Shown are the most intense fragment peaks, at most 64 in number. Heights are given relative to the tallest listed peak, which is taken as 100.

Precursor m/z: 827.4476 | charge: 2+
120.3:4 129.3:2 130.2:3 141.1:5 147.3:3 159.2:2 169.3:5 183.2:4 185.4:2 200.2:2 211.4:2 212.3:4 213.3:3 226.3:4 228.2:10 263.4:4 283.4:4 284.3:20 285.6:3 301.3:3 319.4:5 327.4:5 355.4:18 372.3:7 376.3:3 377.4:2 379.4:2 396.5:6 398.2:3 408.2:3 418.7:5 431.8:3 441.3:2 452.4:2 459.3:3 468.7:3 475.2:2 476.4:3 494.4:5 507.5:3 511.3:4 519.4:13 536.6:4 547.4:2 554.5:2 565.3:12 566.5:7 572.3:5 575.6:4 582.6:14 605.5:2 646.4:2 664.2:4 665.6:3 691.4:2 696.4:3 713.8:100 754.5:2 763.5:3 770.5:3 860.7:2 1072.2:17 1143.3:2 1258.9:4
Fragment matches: 147.3 is y1 | 319.4 is y3 | 763.5 is y7 | 860.7 is y8 | 1258.9 is y12 | 713.8 is y14^2+ | 228.2 is b2 | 396.5 is b4 | 511.3 is b5 | 582.6 is b6 | 129.3 is y1-H2O | 130.2 is y1-NH3 | 301.3 is y3-H2O | 547.4 is y5-H2O | 646.4 is y6-H2O | 379.4 is b4-NH3 | 494.4 is b5-NH3 | 200.2 is a2 | 554.5 is a6 | 565.3 is y5 or b6-NH3 | 120.3 is immonium F
Top candidate: LNPADAPN(deam)PVVFVATK [0.95]
Chemical formula: C76H120N18O23
Calculated mass: 1652.8774 Da
Precursor error: +2.0 ppm
Matched intensity: 49%
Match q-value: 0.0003
Observed mass: 1652.881 Da
Stretches of unproven order: L1-N2, P3-A4, P7-N8, V10-V13, A14-T15

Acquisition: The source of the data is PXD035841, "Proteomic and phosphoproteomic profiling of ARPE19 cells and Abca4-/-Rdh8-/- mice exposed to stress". The study covers Homo sapiens and Mus musculus. Experimental condition: genotype: Abca4-/-Rdh8-/- double knockout; material: retina. Proteins were proteolysed with trypsin. Fragmentation by HCD; spectra measured on Orbitrap Fusion Lumos. Fragment masses are of low resolution, good to about 0.5 m/z.